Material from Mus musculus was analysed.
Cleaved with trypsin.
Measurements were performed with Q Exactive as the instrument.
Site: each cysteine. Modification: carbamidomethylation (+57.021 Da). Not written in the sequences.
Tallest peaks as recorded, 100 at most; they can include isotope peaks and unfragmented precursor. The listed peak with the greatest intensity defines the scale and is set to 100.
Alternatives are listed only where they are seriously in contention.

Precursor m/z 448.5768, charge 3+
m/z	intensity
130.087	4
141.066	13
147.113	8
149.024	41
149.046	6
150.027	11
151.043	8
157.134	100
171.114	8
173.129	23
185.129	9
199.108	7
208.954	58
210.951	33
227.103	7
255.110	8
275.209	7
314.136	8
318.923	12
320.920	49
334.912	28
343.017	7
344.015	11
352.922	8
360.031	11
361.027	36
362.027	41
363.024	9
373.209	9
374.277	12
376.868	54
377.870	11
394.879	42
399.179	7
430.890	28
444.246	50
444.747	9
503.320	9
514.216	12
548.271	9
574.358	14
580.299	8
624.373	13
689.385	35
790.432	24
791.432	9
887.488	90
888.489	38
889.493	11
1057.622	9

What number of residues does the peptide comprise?
13 residues in total.

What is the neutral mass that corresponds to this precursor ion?
The neutral mass is 1342.709 Da, from (m/z − 1.00728) × 3.

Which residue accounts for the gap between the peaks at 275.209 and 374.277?
Taking the difference yields 99.068, in agreement with valine (V), residue mass 99.068.

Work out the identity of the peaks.
147.11 [y1]; 275.21 [y2]; 374.28 [y3]; 503.32 [y4]; 574.36 [y5]; 689.39 [y6]; 790.43 [y7]; 887.49 [y8]; 444.25 [y8++]; 580.30 [y11++]; 185.13 [b2]; 130.09 [y1-NH3]; 157.13 [a2]; 314.14 [internal PTN[+0.9840]]; 514.22 [internal PTN[+0.9840]AE]; 444.75 [y8++ isotope]; 791.43 [y7 isotope]; 888.49 [y8 isotope]; 889.49 [y8 2nd isotope]

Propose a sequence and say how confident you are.
ALGTNPTN[+0.9840]AEVKK - 99%

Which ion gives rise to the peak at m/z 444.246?
The ion y8++ gives the peak at m/z 444.246; it corresponds to the last 8 residues (PTNAEVKK), charge 2+.

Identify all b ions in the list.
b2.

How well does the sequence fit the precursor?
The expected m/z is 448.5770, making the error -0.5 ppm.